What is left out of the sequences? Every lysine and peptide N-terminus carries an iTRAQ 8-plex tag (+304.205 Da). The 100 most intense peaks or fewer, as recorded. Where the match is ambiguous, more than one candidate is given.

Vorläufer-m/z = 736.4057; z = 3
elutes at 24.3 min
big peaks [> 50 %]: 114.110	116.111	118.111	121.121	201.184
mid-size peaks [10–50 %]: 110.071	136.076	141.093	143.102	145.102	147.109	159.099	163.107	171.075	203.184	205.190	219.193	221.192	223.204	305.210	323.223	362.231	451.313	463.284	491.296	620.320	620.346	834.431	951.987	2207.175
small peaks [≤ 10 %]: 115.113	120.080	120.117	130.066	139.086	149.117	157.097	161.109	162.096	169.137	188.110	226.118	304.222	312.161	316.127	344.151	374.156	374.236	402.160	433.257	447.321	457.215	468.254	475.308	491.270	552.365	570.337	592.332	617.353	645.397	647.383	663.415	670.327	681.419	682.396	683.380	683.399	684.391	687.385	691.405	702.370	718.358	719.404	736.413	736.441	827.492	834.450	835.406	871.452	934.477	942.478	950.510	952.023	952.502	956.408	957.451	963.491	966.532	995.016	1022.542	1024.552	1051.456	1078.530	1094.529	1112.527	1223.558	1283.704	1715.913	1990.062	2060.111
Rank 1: WEVDEMKETK
Assignment confidence: probable
Runners-up: -
Calculated mass: 2206.2072 Da | Explained intensity: 39% | Bonds covered: 9 of 9 | Protein: Calnexin (CANX, A0ABI7ZKC6) | Residues: 105-114 | Observed mass: 2206.195 Da
Peaks accounted for: 114.110 (tag reporter), 115.113 (tag reporter), 116.111 (tag reporter), 118.111 (tag reporter), 120.117 (tag reporter), 121.121 (tag reporter), 451.313 (y1), 491.296 (b1), 552.365 (y2), 592.332 (a2), 620.346 (b2), 681.419 (y3), 691.405 (a3), 719.404 (b3), 736.413 (precursor(3+)), 834.431 (b4), 963.491 (b5), 1094.529 (b6)

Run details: The sample under study is from Felis catus. The protease here was trypsin. The data come from TripleTOF 5600.